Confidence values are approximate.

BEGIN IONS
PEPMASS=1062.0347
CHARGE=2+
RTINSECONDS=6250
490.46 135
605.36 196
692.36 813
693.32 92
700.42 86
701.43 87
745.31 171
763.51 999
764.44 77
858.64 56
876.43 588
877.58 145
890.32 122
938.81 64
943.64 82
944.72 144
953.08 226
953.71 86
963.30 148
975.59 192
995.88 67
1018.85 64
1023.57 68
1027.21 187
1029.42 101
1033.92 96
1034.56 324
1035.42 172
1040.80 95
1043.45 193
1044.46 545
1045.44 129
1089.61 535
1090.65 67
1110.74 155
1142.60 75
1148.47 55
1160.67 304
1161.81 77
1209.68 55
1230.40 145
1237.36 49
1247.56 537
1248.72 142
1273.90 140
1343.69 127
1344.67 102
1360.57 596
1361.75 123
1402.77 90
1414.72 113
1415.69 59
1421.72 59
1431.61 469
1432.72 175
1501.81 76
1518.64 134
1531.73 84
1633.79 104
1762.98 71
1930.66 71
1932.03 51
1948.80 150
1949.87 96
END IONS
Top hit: FAPIYEEIANVLASDESVR
Reliability: 99%
Close rivals: none close
Mods: none
Elemental formula: C95H147N23O32
Calculated mass: 2122.0582 Da
Precursor mass error: -1.6 ppm
Share of listed intensity explained: 71%
Backbone bonds with an ion: 13 of 18
Organism: Saccharomyces cerevisiae
Order taken from the database: F1-A2, P3-Y5, S17-R19
Ion assignments:
m/z 490.46: y4
m/z 605.36: y5
m/z 692.36: y6
m/z 763.51: y7
m/z 876.43: y8
m/z 975.59: y9
m/z 1089.61: y10
m/z 1160.67: y11
m/z 1273.90: y12
m/z 1402.77: y13
m/z 1531.73: y14
m/z 953.08: y17++
m/z 1034.56: b9
m/z 1148.47: b10
m/z 1247.56: b11
m/z 1360.57: b12
m/z 1431.61: b13
m/z 1633.79: b15
m/z 1762.98: b16
m/z 745.31: y7-H2O
m/z 1142.60: y11-H2O
m/z 1343.69: b12-NH3
m/z 1414.72: b13-NH3
m/z 1501.81: b14-NH3
m/z 1932.03: b18-NH3
m/z 693.32: y6 isotope
m/z 764.44: y7 isotope
m/z 877.58: y8 isotope
m/z 1035.42: b9 isotope
m/z 1090.65: y10 isotope
m/z 1161.81: y11 isotope
m/z 1248.72: b11 isotope
m/z 1344.67: b12-NH3 isotope
m/z 1361.75: b12 isotope
m/z 1415.69: b13-NH3 isotope
m/z 1432.72: b13 isotope

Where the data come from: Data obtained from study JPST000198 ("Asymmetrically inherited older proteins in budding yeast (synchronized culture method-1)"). This sample is of Saccharomyces cerevisiae origin. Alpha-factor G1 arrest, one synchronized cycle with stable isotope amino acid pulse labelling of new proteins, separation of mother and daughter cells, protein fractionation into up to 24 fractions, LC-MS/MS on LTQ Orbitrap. Proteins were subjected to digestion with trypsin. Measurements were performed with LTQ Orbitrap as the instrument. Fragment m/z values are accurate only to about 0.5.